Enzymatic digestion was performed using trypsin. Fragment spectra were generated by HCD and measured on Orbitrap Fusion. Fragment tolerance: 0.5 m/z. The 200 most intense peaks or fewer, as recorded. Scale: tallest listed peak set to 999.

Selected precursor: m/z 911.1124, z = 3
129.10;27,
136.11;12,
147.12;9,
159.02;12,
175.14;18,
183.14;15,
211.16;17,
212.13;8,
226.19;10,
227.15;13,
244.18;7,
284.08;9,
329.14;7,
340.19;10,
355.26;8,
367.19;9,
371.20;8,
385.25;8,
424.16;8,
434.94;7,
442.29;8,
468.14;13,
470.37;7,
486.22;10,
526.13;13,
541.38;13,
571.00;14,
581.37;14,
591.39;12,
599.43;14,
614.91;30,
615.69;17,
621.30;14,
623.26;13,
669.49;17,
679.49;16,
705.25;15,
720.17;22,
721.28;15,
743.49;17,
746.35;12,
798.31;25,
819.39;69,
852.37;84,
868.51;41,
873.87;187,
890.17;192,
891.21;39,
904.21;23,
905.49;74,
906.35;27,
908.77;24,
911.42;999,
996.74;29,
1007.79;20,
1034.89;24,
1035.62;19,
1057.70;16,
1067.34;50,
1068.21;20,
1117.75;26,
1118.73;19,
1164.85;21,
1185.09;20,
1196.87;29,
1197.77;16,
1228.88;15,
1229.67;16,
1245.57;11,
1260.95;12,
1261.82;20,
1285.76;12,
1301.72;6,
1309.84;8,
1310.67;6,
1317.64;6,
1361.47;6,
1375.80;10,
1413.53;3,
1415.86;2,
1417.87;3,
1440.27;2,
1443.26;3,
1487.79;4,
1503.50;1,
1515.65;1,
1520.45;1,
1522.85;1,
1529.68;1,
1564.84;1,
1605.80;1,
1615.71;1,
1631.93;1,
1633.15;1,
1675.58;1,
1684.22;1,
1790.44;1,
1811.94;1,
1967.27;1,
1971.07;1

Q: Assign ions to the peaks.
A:
mz,ion
147.12,y1
621.30,y5
720.17,y6
1245.57,y10
623.26,y10++
1615.71,y14
890.17,y15++
1067.34,y18++
1117.75,y19++
1196.87,y21++
798.31,y21+++
1260.95,y22++
1309.84,y23++
873.87,y23+++
211.16,b2
340.19,b3
599.43,b6
1229.67,b11
129.10,y1-H2O
581.37,b6-H2O
183.14,a2
905.49,prec-H2O+++
136.11,imm(Y)

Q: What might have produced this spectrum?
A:
* LPEGTTPEKYLGAEYM(ox)QSVGNM(ox)RK (probable)

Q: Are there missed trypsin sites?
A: Cleavage did not occur after K9 and R23; the total is 2.

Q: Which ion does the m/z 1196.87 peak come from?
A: The ion y21++ gives the peak at m/z 1196.87; it corresponds to the last 21 residues (GTTPEKYLGAEYMQSVGNMRK), charge 2+.